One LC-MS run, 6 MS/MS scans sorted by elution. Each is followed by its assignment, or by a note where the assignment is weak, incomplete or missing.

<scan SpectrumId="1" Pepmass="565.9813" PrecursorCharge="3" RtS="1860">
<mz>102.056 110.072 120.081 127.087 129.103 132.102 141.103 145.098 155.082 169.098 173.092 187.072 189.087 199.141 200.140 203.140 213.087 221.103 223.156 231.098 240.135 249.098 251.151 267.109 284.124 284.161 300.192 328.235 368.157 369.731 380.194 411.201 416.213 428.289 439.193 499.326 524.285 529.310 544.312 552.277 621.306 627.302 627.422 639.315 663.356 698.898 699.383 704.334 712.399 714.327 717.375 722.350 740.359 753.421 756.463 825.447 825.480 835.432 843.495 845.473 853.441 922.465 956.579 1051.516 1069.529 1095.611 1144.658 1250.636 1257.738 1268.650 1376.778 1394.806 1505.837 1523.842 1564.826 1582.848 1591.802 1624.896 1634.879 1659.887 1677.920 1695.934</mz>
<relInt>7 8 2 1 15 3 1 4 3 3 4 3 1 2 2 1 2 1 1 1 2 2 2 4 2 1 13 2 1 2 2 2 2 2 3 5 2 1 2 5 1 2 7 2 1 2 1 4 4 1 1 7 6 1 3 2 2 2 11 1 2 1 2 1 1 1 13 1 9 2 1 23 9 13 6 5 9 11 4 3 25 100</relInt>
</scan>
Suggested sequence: ATEHLSTLSEKAKPAL
ID confidence: 99%
Order not fixed by the main ion series: none
Fragment annotation: 132.102 y1+ | 203.140 y2+ | 300.192 y3+ | 428.289 y4+ | 499.326 y5+ | 627.422 y6+ | 756.463 y7+ | 843.495 y8+ | 956.579 y9+ | 529.310 y10++ | 1144.658 y11+ | 1257.738 y12+ | 1394.806 y13+ | 1523.842 y14+ | 1624.896 y15+ | 173.092 b2+ | 439.193 b4+ | 552.277 b5+ | 639.315 b6+ | 740.359 b7+ | 853.441 b8+ | 1069.529 b10+ | 1268.650 b12+ | 1564.826 b15+ | 369.731 y7-H2O++ | 825.480 y8-H2O+ | 1376.778 y13-H2O+ | 1505.837 y14-H2O+ | 753.421 y14-H2O++ | 155.082 b2-H2O+ | 284.124 b3-H2O+ | 621.306 b6-H2O+ | 722.350 b7-H2O+ | 835.432 b8-H2O+ | 922.465 b9-H2O+ | 1051.516 b10-H2O+ | 1250.636 b12-H2O+ | 145.098 a2+ | 411.201 a4+ | 524.285 a5+ | 825.447 a8+ | 1695.934 p+ | 141.103 int(PA-CO) | 169.098 int(PA) | 189.087 int(ST) | 200.140 int(KA) | 213.087 int(TE-H2O) | 223.156 int(HL-CO) | 231.098 int(TE) | 249.098 int(EH-H2O) | 251.151 int(HL) | 267.109 int(EH) | 328.235 int(KAK) | 368.157 int(TEH) | 380.194 int(EHL) | 416.213 int(SEKA) | 102.056 imm(E) | 110.072 imm(H)

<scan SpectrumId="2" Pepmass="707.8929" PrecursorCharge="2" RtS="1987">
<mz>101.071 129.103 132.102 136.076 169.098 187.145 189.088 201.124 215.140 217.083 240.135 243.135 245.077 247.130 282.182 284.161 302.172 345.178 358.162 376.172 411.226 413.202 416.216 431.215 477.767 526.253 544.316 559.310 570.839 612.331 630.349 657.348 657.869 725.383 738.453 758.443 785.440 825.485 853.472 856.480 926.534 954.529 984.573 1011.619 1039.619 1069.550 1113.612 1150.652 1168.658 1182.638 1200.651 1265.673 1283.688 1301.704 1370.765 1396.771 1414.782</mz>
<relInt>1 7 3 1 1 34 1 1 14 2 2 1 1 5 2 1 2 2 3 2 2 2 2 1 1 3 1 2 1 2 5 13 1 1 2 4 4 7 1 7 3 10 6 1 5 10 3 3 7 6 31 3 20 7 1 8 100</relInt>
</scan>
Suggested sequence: TLSEKAKPALEDL
ID confidence: 99%
Order not fixed by the main ion series: T1-L2, P8-A9
Fragment annotation: 132.102 y1+ | 247.130 y2+ | 376.172 y3+ | 657.348 y6+ | 785.440 y7+ | 856.480 y8+ | 984.573 y9+ | 1113.612 y10+ | 1200.651 y11+ | 215.140 b2+ | 302.172 b3+ | 431.215 b4+ | 559.310 b5+ | 630.349 b6+ | 758.443 b7+ | 926.534 b9+ | 1039.619 b10+ | 1168.658 b11+ | 1283.688 b12+ | 358.162 y3-H2O+ | 1182.638 y11-H2O+ | 284.161 b3-H2O+ | 413.202 b4-H2O+ | 612.331 b6-H2O+ | 1150.652 b11-H2O+ | 1265.673 b12-H2O+ | 187.145 a2+ | 1011.619 a10+ | 1414.782 p+ | 169.098 int(PA) | 189.088 int(SE-CO) | 201.124 int(LS) | 217.083 int(SE) | 243.135 int(LE) | 245.077 int(ED) | 282.182 int(PAL) | 345.178 int(SEK) | 411.226 int(PALE) | 416.216 int(SEKA) | 526.253 int(PALED)

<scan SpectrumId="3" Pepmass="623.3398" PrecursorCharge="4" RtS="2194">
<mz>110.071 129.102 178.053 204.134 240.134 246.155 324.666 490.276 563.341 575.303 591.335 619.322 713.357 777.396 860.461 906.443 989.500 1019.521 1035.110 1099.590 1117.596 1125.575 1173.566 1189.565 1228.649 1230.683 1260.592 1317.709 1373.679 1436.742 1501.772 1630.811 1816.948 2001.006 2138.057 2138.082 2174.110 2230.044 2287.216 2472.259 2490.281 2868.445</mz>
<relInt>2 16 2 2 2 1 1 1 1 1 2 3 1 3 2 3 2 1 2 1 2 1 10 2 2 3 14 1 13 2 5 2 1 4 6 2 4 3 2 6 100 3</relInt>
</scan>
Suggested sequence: SLRPHADELKAKIDQNVEELKG
ID confidence: 90%
Order not fixed by the main ion series: S1-H5, A6-D7, K10-N16, K21-G22
Fragment annotation: 204.134 y2+ | 575.303 y5+ | 591.335 b5+ | 777.396 b7+ | 906.443 b8+ | 1019.521 b9+ | 1816.948 b16+ | 2174.110 b19+ | 2287.216 b20+ | 563.341 a5+ | 110.071 imm(H)

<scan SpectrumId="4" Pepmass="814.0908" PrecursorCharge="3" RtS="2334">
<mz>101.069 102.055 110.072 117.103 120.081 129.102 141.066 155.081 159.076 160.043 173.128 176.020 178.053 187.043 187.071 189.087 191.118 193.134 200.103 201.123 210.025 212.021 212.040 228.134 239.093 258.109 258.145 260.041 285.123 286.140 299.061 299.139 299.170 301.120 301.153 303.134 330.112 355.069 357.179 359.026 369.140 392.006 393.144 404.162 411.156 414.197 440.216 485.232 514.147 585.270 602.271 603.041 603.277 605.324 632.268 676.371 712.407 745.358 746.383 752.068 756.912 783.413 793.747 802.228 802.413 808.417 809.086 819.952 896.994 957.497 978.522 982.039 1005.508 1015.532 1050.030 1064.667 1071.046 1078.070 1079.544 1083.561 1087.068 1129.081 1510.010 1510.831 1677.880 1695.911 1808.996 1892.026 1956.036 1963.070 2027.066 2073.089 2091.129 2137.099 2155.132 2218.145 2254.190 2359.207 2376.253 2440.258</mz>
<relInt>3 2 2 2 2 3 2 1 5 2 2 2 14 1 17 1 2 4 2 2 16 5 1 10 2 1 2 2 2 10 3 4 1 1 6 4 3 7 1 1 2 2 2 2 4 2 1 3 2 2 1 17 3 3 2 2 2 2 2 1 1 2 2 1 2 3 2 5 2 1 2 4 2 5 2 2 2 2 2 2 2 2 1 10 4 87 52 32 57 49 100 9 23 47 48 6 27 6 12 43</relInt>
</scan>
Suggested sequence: GEVQAM[+15.9949]LGQSTEELRVRLASHL
ID confidence: 90%
Order not fixed by the main ion series: G1-E2, T11-E13, L14-L22
Fragment annotation: 1064.667 y9+ | 712.407 y12++ | 1510.831 y13+ | 819.952 y14++ | 1695.911 y15+ | 1808.996 y16+ | 1956.036 y17+ | 978.522 y17++ | 2027.066 y18+ | 2155.132 y19+ | 1078.070 y19++ | 2254.190 y20+ | 752.068 y20+++ | 187.071 b2+ | 286.140 b3+ | 414.197 b4+ | 485.232 b5+ | 632.268 b6+ | 745.358 b7+ | 1677.880 y15-H2O+ | 1892.026 y17-CH4SO+ | 1963.070 y18-CH4SO+ | 2091.129 y19-CH4SO+ | 2137.099 y19-H2O+ | 159.076 a2+ | 258.145 a3+ | 808.417 p-NH3+++ | 2440.258 p+ | 189.087 int(ST) | 200.103 int(QA) | 228.134 int(VQ) | 299.170 int(VQA) | 357.179 int(EVQ) | 101.069 imm(Q) | 102.055 imm(E) | 110.072 imm(H)

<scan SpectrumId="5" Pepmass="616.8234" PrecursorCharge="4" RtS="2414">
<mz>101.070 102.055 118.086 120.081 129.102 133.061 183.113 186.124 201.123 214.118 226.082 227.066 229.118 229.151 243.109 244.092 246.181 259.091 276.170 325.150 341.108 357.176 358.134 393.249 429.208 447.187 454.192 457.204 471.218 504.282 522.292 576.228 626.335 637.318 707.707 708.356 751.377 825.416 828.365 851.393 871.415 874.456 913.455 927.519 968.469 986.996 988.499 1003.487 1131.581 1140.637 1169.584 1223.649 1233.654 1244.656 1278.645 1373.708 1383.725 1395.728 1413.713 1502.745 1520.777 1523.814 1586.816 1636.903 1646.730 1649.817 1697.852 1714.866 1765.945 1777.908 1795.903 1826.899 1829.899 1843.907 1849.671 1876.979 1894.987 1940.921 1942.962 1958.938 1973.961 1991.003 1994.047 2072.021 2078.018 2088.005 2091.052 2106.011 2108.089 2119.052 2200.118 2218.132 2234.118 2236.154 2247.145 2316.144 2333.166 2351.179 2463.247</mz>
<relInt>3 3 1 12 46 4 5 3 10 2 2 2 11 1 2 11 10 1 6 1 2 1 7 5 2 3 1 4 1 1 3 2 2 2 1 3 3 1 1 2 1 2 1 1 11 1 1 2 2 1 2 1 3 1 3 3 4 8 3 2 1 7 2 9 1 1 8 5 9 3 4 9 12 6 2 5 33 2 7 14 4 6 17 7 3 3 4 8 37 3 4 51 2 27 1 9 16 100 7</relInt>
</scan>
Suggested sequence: IDQNVEELKGRLTPYADEFKV
ID confidence: 99%
Order not fixed by the main ion series: G10-T13
Fragment annotation: 118.086 y1+ | 246.181 y2+ | 393.249 y3+ | 522.292 y4+ | 637.318 y5+ | 708.356 y6+ | 871.415 y7+ | 968.469 y8+ | 1395.728 y12+ | 1523.814 y13+ | 1636.903 y14+ | 1765.945 y15+ | 1894.987 y16+ | 1994.047 y17+ | 2108.089 y18+ | 2236.154 y19+ | 2351.179 y20+ | 229.118 b2+ | 357.176 b3+ | 471.218 b4+ | 828.365 b7+ | 2072.021 b18+ | 229.151 y2-NH3+ | 504.282 y4-H2O+ | 1876.979 y16-H2O+ | 2091.052 y18-NH3+ | 2218.132 y19-H2O+ | 2333.166 y20-H2O+ | 454.192 b4-NH3+ | 201.123 a2+ | 186.124 int(KG) | 214.118 int(NV) | 243.109 int(QN) | 244.092 int(DQ) | 259.091 int(EE) | 276.170 int(FK) | 358.134 int(DQN) | 447.187 int(PYAD) | 457.204 int(DQNV) | 576.228 int(PYADE) | 101.070 imm(Q) | 102.055 imm(E) | 120.081 imm(F)

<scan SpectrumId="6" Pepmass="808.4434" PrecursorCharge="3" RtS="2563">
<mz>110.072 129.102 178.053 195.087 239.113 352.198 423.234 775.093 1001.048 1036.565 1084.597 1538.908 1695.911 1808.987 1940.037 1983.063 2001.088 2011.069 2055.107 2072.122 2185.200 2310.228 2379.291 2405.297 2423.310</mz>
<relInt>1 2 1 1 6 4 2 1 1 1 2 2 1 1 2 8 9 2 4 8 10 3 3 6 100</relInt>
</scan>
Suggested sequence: THLAPYSDELRQRLAARLEAL
ID confidence: 60%
Fragment annotation: 1538.908 y13+ | 2001.088 y17+ | 1001.048 y17++ | 2072.122 y18+ | 1036.565 y18++ | 2185.200 y19+ | 239.113 b2+ | 352.198 b3+ | 423.234 b4+ | 1983.063 y17-H2O+ | 2055.107 y18-NH3+ | 1084.597 y19-NH3++ | 2423.310 p+ | 110.072 imm(H)

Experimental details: The sample comes from Homo sapiens. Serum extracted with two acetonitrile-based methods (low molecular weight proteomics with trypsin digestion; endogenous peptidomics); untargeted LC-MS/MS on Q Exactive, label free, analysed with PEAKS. Protease digestion: not performed. Which instrument? Q Exactive.